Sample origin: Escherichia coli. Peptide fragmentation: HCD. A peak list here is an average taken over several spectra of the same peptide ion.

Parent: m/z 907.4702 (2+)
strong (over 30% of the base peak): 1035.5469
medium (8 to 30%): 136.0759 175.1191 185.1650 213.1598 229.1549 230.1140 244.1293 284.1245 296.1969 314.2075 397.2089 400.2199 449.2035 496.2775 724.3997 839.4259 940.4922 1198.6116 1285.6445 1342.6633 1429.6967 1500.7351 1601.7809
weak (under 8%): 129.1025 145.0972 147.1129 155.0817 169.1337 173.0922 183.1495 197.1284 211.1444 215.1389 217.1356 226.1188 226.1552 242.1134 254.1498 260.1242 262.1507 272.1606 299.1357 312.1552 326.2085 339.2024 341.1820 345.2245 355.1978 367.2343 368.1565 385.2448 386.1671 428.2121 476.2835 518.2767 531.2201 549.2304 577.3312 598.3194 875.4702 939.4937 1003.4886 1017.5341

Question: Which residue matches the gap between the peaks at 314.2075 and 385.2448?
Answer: A difference of 71.0373 is observed; it matches alanine (A), residue mass 71.0371.

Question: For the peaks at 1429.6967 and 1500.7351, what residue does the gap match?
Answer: Here the gap is 71.0384, a match for alanine (A) with its residue mass of 71.0371.

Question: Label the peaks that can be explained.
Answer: 175.1191 -> y_1 +R, 262.1507 -> y_2 +S, 476.2835 -> y_4 +TL, 577.3312 -> y_5 +T, 724.3997 -> y_6 +F, 839.4259 -> y_7 +D, 1035.5469 -> y_9 +PV, 518.2767 -> y_9²⁺, 1198.6116 -> y_10 +Y, 1285.6445 -> y_11 +S, 1342.6633 -> y_12 +G, 1429.6967 -> y_13 +S, 1500.7351 -> y_14 +A, 1601.7809 -> y_15 +T, 213.1598 -> b_2 +LV, 314.2075 -> b_3 +T, 385.2448 -> b_4 +A, 1017.5341 -> y_9-H2O, 296.1969 -> b_3-H2O, 367.2343 -> b_4-H2O, 598.3194 -> b_7-H2O, 185.1650 -> a_2, 145.0972 -> int TA-CO, 155.0817 -> int TA-H2O, 169.1337 -> int PV-CO, 173.0922 -> int TA, 197.1284 -> int PV, 215.1389 -> int TL, 242.1134 -> int TAS-H2O, 254.1498 -> int VTA-H2O, 260.1242 -> int TAS, 272.1606 -> int VTA, 312.1552 -> int PVD, 136.0759 -> imm. Y

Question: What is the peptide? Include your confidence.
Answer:
1. LVTASGSYPVDFTTLSR (0.99)

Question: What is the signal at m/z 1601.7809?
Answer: m/z 1601.7809 is due to y_15, that is, the last 15 residues (TASGSYPVDFTTLSR), charge 1+.

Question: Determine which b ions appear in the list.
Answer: b2, b3 and b4.

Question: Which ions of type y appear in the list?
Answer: y1, y2, y4, y5, y6, y7, y9, y10, y11, y12, y13, y14 and y15.